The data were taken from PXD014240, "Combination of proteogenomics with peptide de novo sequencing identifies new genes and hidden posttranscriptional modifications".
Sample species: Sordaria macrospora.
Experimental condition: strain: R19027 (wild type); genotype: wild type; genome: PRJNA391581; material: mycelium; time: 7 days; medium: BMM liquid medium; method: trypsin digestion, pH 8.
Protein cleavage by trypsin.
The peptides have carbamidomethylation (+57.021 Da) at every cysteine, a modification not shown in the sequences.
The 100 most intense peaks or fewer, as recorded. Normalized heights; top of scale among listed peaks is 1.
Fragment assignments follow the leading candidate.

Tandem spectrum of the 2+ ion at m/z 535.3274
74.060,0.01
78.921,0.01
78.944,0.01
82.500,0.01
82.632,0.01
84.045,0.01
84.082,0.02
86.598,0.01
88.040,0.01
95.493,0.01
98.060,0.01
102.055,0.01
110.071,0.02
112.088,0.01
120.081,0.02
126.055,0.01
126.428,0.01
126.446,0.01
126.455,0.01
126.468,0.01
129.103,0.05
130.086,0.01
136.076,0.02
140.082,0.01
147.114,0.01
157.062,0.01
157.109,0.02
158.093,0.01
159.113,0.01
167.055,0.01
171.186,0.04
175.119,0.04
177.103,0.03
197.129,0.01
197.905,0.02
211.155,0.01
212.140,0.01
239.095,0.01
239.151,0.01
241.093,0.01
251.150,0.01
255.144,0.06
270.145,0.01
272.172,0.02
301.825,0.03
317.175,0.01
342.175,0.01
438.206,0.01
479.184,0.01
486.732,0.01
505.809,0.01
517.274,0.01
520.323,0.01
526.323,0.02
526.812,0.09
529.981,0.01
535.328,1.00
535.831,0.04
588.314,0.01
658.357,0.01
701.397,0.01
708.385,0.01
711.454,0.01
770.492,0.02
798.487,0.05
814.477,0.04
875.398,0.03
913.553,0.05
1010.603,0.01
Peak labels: prec++ = 535.328 | prec-NH3++ = 526.812 | y2-NH3 = 255.144 | b8 = 798.487 | y9 = 913.553 | prec++ iso1 = 535.831 | y1 = 175.119 | y8 = 814.477 | prec-H2O++ = 526.323 | y1-H2O = 157.109 | y2 = 272.172 | a8 = 770.492 | immonium R-NH3 = 112.088 | y6 = 588.314 | b7 = 711.454 | y3-NH3 = 342.175 | b2-NH3 = 239.151 | y5 = 517.274 | y7 = 701.397 | y1-NH3 = 158.093
Putative IDs:
1. RVILASASPR | firm, 99%
Precursor error: -0.1 ppm
Share of listed intensity explained: 73%
Cleavages seen: 8 of 9
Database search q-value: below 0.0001
Protein: Maf-like protein (SMACR_02861, A0A8S8ZX43)
Position in protein: 50-59
Organism: Sordaria macrospora
Observed mass: 1068.640 Da